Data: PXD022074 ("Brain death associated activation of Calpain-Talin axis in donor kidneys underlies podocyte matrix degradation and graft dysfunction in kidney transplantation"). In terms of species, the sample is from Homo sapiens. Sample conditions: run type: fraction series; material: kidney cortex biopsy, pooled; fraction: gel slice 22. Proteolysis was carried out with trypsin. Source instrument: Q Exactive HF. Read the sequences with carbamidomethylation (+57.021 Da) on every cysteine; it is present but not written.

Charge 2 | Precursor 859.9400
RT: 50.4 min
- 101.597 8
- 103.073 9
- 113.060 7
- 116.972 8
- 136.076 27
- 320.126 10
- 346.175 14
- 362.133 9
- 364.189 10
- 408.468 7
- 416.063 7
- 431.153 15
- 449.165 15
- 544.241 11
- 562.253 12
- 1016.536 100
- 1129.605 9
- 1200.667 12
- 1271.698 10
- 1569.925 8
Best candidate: GSMATAALPESGSSLALR
Confidence in the match: 60%
Neutral mass: 1717.865 Da
Fragment annotation:
1016.536,y10+
1200.667,y12+
1271.698,y13+
1129.605,y11+